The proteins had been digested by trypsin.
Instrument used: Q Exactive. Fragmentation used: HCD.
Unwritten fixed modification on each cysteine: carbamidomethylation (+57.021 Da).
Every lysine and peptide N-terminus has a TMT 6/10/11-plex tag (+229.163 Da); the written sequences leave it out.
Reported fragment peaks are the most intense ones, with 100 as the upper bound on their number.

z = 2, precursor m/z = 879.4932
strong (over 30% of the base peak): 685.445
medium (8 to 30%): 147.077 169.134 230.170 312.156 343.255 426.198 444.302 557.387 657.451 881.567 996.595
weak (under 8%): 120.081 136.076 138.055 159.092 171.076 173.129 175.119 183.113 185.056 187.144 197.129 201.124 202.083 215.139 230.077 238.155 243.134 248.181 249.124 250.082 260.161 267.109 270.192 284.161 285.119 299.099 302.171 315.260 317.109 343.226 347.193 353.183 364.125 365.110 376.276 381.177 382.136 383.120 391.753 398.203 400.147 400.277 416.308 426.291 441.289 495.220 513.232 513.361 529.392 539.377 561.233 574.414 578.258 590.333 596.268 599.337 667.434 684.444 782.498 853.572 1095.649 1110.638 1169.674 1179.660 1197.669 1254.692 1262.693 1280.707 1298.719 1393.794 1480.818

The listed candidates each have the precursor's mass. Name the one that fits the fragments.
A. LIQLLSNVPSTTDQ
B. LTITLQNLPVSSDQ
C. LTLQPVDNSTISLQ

Answer: C
Matches among the b and y ions: 2 for A, 4 for B and 13 for C.

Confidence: 99%
Explained peaks:
- 685.445: b(4)
- 557.387: b(3)
- 147.077: y(1)
- 444.302: b(2)
- 881.567: b(6)
- 996.595: b(7)
- 312.156: internal PVD
- 230.170: cleaved tag
- 657.451: a(4)
- 169.134: internal PV-CO
- 343.255: b(1)
- 426.198: internal PVDN
- 173.129: internal IS-CO
- 260.161: y(2)
- 1110.638: b(8)
- 1280.707: b(10)-H2O
- 529.392: a(3)
- 315.260: a(1)
- 197.129: internal PV
- 230.077: internal DN
- 201.124: internal IS
- 782.498: b(5)
- 853.572: a(6)
- 284.161: internal STI-H2O
- 299.099: internal DNS-H2O
- 539.377: b(3)-H2O
- 1197.669: b(9)
- 513.232: internal PVDNS
- 1298.719: b(10)
- 202.083: internal NS
- 187.144: internal TL-CO
- 1179.660: b(9)-H2O
- 426.291: b(2)-H2O
- 183.113: internal IS-H2O
- 243.134: y(2)-NH3
- 215.139: internal TL
- 416.308: a(2)
- 667.434: b(4)-H2O
- 1480.818: b(12)-H2O
- 317.109: internal DNS
- 1169.674: a(9)
- 347.193: y(3)
- 302.171: internal STI
- 1393.794: b(11)-H2O